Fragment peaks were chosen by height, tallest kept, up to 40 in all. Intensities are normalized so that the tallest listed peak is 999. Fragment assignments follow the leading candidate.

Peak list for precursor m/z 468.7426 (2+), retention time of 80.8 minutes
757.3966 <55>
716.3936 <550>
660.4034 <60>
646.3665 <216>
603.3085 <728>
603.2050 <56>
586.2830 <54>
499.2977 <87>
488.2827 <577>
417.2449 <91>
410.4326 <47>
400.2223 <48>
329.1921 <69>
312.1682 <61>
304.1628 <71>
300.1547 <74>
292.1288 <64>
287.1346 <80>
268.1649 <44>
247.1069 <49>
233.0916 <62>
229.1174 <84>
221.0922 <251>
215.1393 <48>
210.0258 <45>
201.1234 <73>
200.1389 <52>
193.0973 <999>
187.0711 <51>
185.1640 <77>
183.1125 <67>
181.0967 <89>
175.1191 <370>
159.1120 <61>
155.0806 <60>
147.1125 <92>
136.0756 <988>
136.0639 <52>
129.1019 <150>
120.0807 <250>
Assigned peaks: a2 at 193.0973, imm(Y) at 136.0756, y5 at 603.3085, y4 at 488.2827, y6 at 716.3936, y1 at 175.1191, b2 at 221.0922, y3 at 417.2449, internal LD at 229.1174, y2-NH3 at 287.1346, internal LDA at 300.1547, internal LD-CO at 201.1234, y2 at 304.1628, y5-NH3 at 586.2830, internal DA at 187.0711, y3-NH3 at 400.2223
Rank 1: GYLDAIER [high, 99%]
Modifications: none; Molecular formula: C41H65N11O14; Error: -0.6 ppm; Bond coverage: 6 of 7; Protein: AAA+ ATPase domain-containing protein (DPMN_000577, A0A9D4MFM2); Neutral mass: 935.471 Da; Residues whose order the peaks leave open: G1-Y2

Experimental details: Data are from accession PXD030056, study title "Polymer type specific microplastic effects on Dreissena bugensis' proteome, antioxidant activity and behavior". The biological source of the sample is Dreissena rostriformis bugensis. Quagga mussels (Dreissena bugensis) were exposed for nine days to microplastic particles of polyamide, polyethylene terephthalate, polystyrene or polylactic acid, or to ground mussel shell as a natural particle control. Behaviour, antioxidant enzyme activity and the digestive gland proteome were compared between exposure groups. Conditions of this sample: material: digestive gland. Proteins were subjected to digestion with trypsin. The mass spectrometer used for acquisition was Q Exactive HF-X.